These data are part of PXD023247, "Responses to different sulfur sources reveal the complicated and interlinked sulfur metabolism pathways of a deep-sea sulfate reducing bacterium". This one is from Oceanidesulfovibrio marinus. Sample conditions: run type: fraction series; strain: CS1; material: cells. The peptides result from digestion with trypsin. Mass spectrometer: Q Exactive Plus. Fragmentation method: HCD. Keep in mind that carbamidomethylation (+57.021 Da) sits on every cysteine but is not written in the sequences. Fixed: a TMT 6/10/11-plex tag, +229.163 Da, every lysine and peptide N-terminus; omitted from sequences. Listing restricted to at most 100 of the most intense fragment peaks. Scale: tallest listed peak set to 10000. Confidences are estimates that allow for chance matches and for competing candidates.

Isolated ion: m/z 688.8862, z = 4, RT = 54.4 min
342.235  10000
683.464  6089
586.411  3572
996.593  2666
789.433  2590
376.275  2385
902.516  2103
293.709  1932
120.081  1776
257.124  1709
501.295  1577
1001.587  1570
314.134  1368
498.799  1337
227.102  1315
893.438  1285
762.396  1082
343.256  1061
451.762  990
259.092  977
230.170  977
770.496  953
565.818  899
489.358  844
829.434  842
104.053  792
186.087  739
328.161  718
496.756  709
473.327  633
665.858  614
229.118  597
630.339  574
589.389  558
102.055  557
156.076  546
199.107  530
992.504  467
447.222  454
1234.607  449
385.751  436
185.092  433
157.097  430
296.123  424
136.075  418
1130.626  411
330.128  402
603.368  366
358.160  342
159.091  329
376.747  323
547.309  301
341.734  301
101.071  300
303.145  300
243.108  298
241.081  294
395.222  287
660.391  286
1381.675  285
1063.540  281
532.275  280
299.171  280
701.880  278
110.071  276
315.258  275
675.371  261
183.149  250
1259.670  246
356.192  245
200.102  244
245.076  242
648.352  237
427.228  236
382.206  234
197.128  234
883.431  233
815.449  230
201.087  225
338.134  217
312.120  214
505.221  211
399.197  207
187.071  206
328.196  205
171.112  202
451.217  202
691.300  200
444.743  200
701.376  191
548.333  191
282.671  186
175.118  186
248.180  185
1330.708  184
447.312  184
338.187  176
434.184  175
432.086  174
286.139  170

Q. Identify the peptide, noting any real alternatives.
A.
1. IPYGELVEEAAGQAVPESPPLK	firm

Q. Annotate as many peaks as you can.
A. 376.28 is y1, 489.36 is y2, 586.41 is y3, 293.71 is y3^2+, 683.46 is y4, 342.24 is y4^2+, 770.50 is y5, 385.75 is y5^2+, 996.59 is y7, 498.80 is y7^2+, 548.33 is y8^2+, 343.26 is b1, 603.37 is b3, 660.39 is b4, 789.43 is b5, 902.52 is b6, 1001.59 is b7, 1130.63 is b8, 1259.67 is b9, 1330.71 is b10, 376.75 is y5-18^2+, 315.26 is a1, 157.10 is SP-28 internal, 171.11 is AV internal, 185.09 is SP internal, 186.09 is GQ internal, 187.07 is GE internal, 197.13 is VP internal, 199.11 is PE-28 internal, 200.10 is QA internal, 201.09 is EA internal, 227.10 is PE internal, 229.12 is VE internal, 241.08 is EE-18 internal, 257.12 is AGQ internal, 259.09 is EE internal, 296.12 is PES-18 internal, 299.17 is QAV internal, 312.12 is EEA-18 internal, 314.13 is PES internal, 328.16 is AAGQ internal, 330.13 is EEA internal, 356.19 is GQAV internal, 358.16 is VEE internal, 101.07 is immonium Q, 102.06 is immonium E, 136.08 is immonium Y, 230.17 is tag ion

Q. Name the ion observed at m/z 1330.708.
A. Identity of m/z 1330.708: b10 - the first 10 residues (IPYGELVEEA), charge 1+.

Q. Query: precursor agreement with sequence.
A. We calculate m/z 688.8848, so the error is +2.1 ppm.

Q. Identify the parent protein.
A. Xanthine dehydrogenase family protein molybdopterin-binding subunit (E8L03_08220, A0ABX6NE80), residues 153 to 174.